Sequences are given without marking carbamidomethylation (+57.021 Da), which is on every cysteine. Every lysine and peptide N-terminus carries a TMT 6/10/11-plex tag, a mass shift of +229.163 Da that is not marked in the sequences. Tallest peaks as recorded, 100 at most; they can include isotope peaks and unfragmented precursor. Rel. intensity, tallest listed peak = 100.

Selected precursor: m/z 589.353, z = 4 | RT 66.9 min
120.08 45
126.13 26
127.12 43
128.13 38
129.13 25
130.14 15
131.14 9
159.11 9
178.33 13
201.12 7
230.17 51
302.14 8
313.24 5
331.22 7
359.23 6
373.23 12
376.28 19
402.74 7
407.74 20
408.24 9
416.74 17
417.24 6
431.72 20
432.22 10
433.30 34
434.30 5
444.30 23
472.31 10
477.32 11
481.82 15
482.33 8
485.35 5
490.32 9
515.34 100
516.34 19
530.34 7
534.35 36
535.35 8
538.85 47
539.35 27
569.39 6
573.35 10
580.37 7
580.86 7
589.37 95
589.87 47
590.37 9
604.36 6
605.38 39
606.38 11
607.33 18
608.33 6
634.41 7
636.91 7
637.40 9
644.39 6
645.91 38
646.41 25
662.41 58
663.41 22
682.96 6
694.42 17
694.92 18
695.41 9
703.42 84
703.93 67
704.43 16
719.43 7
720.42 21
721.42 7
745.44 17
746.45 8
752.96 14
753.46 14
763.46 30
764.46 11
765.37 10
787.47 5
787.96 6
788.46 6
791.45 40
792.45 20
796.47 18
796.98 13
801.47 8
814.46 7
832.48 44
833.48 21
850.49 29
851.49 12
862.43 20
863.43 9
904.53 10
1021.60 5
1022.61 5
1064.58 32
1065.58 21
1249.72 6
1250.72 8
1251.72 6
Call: TLAFTSVDLTNKATGK
P(correct): 99%
Calculated mass: 2353.3825 Da | Matched intensity: 72% | Backbone bonds with an ion: 14 of 15 | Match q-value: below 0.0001 | Source protein: Acyl-coenzyme A thioesterase 13 (ACOT13, Q9NPJ3) | Position in protein: 112-127 | Measured neutral mass: 2353.383 Da | Order taken from the database: L9-T10
Ions assigned:
* 120.08 = imm. F
* 126.13 = tag reporter
* 127.12 = tag reporter
* 128.13 = tag reporter
* 129.13 = tag reporter
* 130.14 = tag reporter
* 131.14 = tag reporter
* 230.17 = intact tag
* 302.14 = int. SVD
* 331.22 = b(1)
* 376.28 = y(1)
* 433.30 = y(2)
* 434.30 = y(2) isotope
* 444.30 = b(2)
* 472.31 = int. NK
* 481.82 = y(5)++
* 482.33 = y(5)++ isotope
* 515.34 = b(3)
* 516.34 = b(3) isotope
* 530.34 = y(6)-NH3++
* 534.35 = y(3)
* 535.35 = y(3) isotope
* 538.85 = y(6)++
* 539.35 = y(6)++ isotope
* 573.35 = int. TNK
* 580.37 = y(7)-H2O++
* 580.86 = y(7)-NH3++
* 605.38 = y(4)
* 606.38 = y(4) isotope
* 634.41 = a(4)
* 636.91 = y(8)-H2O++
* 637.40 = y(8)-NH3++
* 644.39 = b(4)-H2O
* 645.91 = y(8)++
* 646.41 = y(8)++ isotope
* 662.41 = b(4)
* 663.41 = b(4) isotope
* 694.42 = y(9)-H2O++
* 694.92 = y(9)-NH3++
* 695.41 = y(9)-NH3++ isotope
* 703.42 = y(9)++
* 703.93 = y(9)++ isotope
* 704.43 = y(9)++ 2nd isotope
* 745.44 = b(5)-H2O
* 746.45 = b(5)-H2O isotope
* 752.96 = y(10)++
* 753.46 = y(10)++ isotope
* 763.46 = b(5)
* 764.46 = b(5) isotope
* 787.47 = y(11)-H2O++
* 787.96 = y(11)-NH3++
* 788.46 = y(11)-NH3++ isotope
* 796.47 = y(11)++
* 796.98 = y(11)++ isotope
* 832.48 = b(6)-H2O
* 833.48 = b(6)-H2O isotope
* 850.49 = b(6)
* 851.49 = b(6) isotope
* 1064.58 = b(8)
* 1065.58 = b(8) isotope

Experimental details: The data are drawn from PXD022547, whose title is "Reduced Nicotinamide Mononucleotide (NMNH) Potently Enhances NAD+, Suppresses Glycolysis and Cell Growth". Sample from Homo sapiens. The proteins were cleaved with trypsin. The mass spectrometer used was Orbitrap Fusion Lumos, with HCD as the fragmentation method.